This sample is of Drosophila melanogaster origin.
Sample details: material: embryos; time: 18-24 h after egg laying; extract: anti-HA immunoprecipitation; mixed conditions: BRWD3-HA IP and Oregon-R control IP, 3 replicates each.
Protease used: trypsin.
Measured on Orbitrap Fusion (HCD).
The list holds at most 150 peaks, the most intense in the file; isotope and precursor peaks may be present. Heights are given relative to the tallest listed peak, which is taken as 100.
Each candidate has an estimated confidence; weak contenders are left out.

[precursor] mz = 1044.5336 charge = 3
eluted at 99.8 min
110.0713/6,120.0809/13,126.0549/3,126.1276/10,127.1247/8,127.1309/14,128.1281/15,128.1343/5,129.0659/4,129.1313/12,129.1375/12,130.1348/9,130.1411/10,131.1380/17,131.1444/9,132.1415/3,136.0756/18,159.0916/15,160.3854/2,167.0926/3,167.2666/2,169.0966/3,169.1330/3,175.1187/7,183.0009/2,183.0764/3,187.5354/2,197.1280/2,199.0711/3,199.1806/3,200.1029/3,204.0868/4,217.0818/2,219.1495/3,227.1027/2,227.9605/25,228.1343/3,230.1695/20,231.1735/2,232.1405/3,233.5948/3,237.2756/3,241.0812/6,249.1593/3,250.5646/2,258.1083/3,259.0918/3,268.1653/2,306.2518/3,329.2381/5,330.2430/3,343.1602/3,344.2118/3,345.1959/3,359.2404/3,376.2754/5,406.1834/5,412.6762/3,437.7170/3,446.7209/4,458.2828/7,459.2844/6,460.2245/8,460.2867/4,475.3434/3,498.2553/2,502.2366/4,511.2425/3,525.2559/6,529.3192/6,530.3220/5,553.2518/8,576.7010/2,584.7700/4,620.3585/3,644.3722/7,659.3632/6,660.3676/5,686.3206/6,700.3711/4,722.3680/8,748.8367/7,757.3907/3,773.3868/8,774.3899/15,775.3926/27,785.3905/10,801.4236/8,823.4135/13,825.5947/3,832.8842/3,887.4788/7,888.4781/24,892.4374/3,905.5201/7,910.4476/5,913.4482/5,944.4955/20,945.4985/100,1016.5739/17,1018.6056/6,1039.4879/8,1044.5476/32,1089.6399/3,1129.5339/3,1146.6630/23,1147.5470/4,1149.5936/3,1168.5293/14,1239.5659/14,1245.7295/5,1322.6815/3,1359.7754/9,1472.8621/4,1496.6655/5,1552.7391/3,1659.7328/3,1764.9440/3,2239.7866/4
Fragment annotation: y1+ at 175.12, y2+ at 232.14, y8+ at 905.52, y9+ at 1018.61, y10+ at 1089.64, y11+ at 1146.66, y12+ at 1245.73, y13+ at 1359.78, y14+ at 1472.86, b1+ at 344.21, b5+ at 722.37, b6+ at 823.41, b7+ at 910.45, b8+ at 1039.49, b9+ at 1168.53, b10+ at 1239.57, b12+ at 1496.67, b13+ at 1659.73, b7-H2O+ at 892.44, internal VGA at 228.13, imm. F at 120.08, imm. Y at 136.08, cleaved tag at 230.17, reporter at 126.13, reporter at 127.12, reporter at 127.13, reporter at 128.13, reporter at 128.13, reporter at 129.13, reporter at 129.14, reporter at 130.13, reporter at 130.14, reporter at 131.14, reporter at 131.14, reporter M+1 at 132.14, cleaved tag M+1 at 231.17
Peptide candidates:
* [TMT6plex]-NSGSFTSEEAQEYINVGAINSLFVLGR	99%
Molecular formula: C135[13C]4H216N35[15N]O46
Calculated monoisotopic mass: 3130.5774 Da
Mass error: +0.5 ppm
Cleavages seen: 17 of 26
Neutral mass: 3130.579 Da
Residues the ladder does not order: S2-F5, Q11-E12, N20-L25